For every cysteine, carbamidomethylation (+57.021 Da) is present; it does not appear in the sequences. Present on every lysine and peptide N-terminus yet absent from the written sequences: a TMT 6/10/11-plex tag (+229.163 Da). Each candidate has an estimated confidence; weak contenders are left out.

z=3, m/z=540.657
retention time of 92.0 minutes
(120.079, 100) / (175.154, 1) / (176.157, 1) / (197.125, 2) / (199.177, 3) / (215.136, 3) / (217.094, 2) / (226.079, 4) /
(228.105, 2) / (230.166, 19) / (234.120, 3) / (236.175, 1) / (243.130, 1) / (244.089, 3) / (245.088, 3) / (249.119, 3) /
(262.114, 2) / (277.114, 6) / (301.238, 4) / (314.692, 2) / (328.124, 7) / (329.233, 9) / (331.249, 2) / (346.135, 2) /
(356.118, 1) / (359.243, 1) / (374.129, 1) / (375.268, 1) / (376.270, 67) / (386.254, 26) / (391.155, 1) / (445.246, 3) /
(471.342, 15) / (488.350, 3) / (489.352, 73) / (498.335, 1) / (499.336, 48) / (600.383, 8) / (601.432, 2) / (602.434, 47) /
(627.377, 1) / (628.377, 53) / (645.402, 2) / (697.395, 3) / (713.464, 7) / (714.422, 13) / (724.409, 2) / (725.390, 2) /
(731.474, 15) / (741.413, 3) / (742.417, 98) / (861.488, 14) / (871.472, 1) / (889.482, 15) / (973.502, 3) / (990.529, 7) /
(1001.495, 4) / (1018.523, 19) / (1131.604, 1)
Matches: {"VGIENFELLK": "confident"}
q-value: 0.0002
Source protein: Ribosomal protein S6 kinase alpha-5 (Rps6ka5, Q8C050)
Observed mass: 1618.949 Da
Peak labels:
(120.079, 100) <immonium F> / (175.154, 1) <?> / (176.157, 1) <?> / (197.125, 2) <?> / (199.177, 3) <?> / (215.136, 3) <IE-CO internal> / (217.094, 2) <?> / (226.079, 4) <EN-H2O internal> /
(228.105, 2) <?> / (230.166, 19) <cleaved tag> / (234.120, 3) <NF-CO internal> / (236.175, 1) <?> / (243.130, 1) <IE internal> / (244.089, 3) <EN internal> / (245.088, 3) <?> / (249.119, 3) <FE-CO internal> /
(262.114, 2) <NF internal> / (277.114, 6) <FE internal> / (301.238, 4) <a1> / (314.692, 2) <?> / (328.124, 7) <?> / (329.233, 9) <b1> / (331.249, 2) <?> / (346.135, 2) <?> /
(356.118, 1) <?> / (359.243, 1) <y1-NH3> / (374.129, 1) <?> / (375.268, 1) <?> / (376.270, 67) <y1> / (386.254, 26) <b2> / (391.155, 1) <ENF internal> / (445.246, 3) <?> /
(471.342, 15) <a3> / (488.350, 3) <?> / (489.352, 73) <y2> / (498.335, 1) <?> / (499.336, 48) <b3> / (600.383, 8) <a4> / (601.432, 2) <?> / (602.434, 47) <y3> /
(627.377, 1) <?> / (628.377, 53) <b4> / (645.402, 2) <?> / (697.395, 3) <?> / (713.464, 7) <y4-H2O> / (714.422, 13) <a5> / (724.409, 2) <b5-H2O> / (725.390, 2) <b5-NH3> /
(731.474, 15) <y4> / (741.413, 3) <?> / (742.417, 98) <b5> / (861.488, 14) <a6> / (871.472, 1) <b6-H2O> / (889.482, 15) <b6> / (973.502, 3) <?> / (990.529, 7) <a7> /
(1001.495, 4) <b7-NH3> / (1018.523, 19) <b7> / (1131.604, 1) <b8>

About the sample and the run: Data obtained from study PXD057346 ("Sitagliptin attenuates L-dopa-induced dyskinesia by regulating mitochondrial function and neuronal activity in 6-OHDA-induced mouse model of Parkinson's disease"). Material from Mus musculus was analysed. Proteins were digested with trypsin. The fragmentation method was HCD, and the measurements were made on Orbitrap Exploris 240.